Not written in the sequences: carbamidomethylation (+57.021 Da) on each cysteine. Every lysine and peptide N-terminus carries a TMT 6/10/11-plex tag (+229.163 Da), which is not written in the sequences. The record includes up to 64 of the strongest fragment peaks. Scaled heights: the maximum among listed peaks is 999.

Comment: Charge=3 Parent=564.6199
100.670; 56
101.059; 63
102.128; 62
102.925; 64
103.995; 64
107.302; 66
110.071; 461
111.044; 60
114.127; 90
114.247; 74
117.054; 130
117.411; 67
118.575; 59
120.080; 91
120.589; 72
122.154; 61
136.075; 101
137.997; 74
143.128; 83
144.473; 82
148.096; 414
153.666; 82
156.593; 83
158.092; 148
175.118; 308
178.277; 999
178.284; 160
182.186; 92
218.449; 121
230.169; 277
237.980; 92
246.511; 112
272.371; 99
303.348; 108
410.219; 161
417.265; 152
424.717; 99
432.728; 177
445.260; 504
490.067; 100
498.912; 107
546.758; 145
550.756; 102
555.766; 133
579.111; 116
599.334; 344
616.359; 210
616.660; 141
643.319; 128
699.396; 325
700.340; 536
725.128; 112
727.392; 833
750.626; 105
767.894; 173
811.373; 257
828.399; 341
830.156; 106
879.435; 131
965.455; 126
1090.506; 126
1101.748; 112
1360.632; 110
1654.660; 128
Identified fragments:
110.071	imm(H)
120.080	imm(F)
136.075	imm(Y)
158.092	y1-NH3
175.118	y1
230.169	tag ion
417.265	a3
432.728	b7^2
445.260	b3
599.334	b5
643.319	y5
699.396	a6
700.340	y6
727.392	b6
811.373	y7-NH3
828.399	y7
965.455	y8
Ranking: {"AGSPGQHQGTYFGR": "confident"}
Formula: C71[13C]4H111N22[15N]O22; Matched intensity: 46%; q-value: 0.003; Observed mass: 1690.838 Da

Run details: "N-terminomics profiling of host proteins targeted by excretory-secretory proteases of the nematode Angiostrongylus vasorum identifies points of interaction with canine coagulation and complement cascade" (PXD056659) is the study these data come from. Species in the dataset: Canis lupus familiaris and Angiostrongylus vasorum. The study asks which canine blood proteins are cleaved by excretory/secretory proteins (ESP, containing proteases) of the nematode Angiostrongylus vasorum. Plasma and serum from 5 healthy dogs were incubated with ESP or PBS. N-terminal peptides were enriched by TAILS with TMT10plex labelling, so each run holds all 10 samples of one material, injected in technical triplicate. Conditions of this sample: material: serum; health: healthy; tmt channels: Angiostrongylus vasorum ESP-treated and PBS control, 5 dogs each; extract: post-polymer N-terminal peptides (TAILS). Protein cleavage by trypsin. Instrument and fragmentation method: Orbitrap Fusion Lumos, HCD.